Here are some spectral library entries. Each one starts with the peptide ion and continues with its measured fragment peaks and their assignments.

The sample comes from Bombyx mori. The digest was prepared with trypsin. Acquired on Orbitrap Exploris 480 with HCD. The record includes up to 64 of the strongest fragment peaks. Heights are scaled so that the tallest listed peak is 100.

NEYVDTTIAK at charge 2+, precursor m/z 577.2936
120.0817 13
128.1080 37
129.1031 81 y1-H2O
130.0873 34 y1-NH3
136.0767 100 imm Y
140.0715 8
147.1139 66 y1
155.1188 13
157.0620 10
171.0779 14
173.1297 10
175.1208 22
178.0872 10
181.0621 13
185.0575 12
185.0931 10 int. TT-H2O
199.0730 25
200.1404 17 y2-H2O
203.1038 42 int. TT
215.1410 10 int. TI
216.0995 74 a2
218.1517 37 y2
226.0840 28 b2-H2O
228.1361 11
231.0987 33
235.1452 11
243.1359 10
244.0948 52 b2
250.1207 12
251.1045 49
282.0956 14
296.1991 14
300.1208 9
303.0990 8
315.2044 9
331.2372 14 y3
351.1180 12
395.1817 10
399.1883 10
407.1593 23 b3
428.2900 23
432.2860 10 y4
447.1762 9
464.2024 42
492.1975 36
533.3370 16 y5
549.2859 12
559.2782 15
560.2631 23
562.2531 9
648.3619 53 y6
685.3982 11
712.3354 11
747.4313 50 y7
749.3945 11
809.4221 15
813.4561 10
814.4148 8
860.4196 9
878.4177 16
910.4969 43 y8
922.5074 20
925.5033 13
1049.5227 9
P(correct): 0.99

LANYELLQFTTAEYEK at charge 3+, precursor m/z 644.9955
155.1194 6
157.1349 15 a2
159.0930 10
171.1142 8
173.1295 47
175.1206 15
183.1141 42
185.1297 10 b2
199.1820 8
201.1249 55
242.1521 7
250.1210 7
258.1469 7 y2-H2O
264.1364 18
268.1672 12
272.1621 8
278.1161 9
282.1830 52
286.1419 20
293.1158 15
299.1725 12 b3
300.1574 9
300.1938 8
307.1797 7
335.1739 30
369.1806 6
371.2323 11
386.1716 8
387.1911 12
390.2129 27
399.2248 13
407.1590 9
439.2203 18 y3
478.1970 6
482.2644 14
486.2610 13
500.2704 6
521.2556 33
550.2604 6
568.2640 12 y4
569.2451 9
574.2556 10 b5-NH3
581.3295 11
587.3568 15
591.2792 15 b5
592.2909 100
599.3474 7
627.3525 19
639.3008 16 y5
659.3482 8
687.3441 10 b6-NH3
691.3596 86
704.3659 17 b6
740.3498 23 y6
804.4443 49
841.4001 24 y7
908.4655 7
919.4734 81
988.4704 24 y8
990.5093 100
1089.5823 48
1099.4999 8 y9-NH3
1116.5411 7
1190.6251 11
P(correct): 0.99

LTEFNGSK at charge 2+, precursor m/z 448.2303
101.0717 22
102.0556 31 imm E
104.0536 16
110.0720 75
112.0878 12
116.0711 9
120.0816 39 imm F
129.0668 10
129.1031 100 y1-H2O
130.0872 49 y1-NH3
133.0619 11
136.0766 99
142.1233 11
145.0980 18
147.1138 71 y1
152.0833 12
155.0829 11
157.1344 14
158.0940 11
169.1343 13
171.0775 53
173.0933 40
175.1207 77
185.0929 11
187.1458 26 a2
197.1299 12 b2-H2O
201.0875 10
204.1358 32
215.1405 13 b2
219.0813 62
226.1207 11
233.1294 11
234.1489 24 y2
245.0996 10
246.1277 12
247.0754 17
262.6703 13
274.1222 16
274.1902 13
282.1525 20
291.1704 11 y3
333.1985 10
360.0302 10
361.0302 11
362.0298 20
387.2748 14
405.2133 14 y4
430.2012 10
431.1990 22
466.2420 10
524.3347 12
549.2645 13
552.2798 20 y5
563.2977 55
611.2811 21
617.3674 10
634.3218 10
650.3302 54
661.3533 22
681.3240 24 y6
696.3394 12
724.3682 20
732.3935 11
782.3747 31 y7
P(correct): 0.99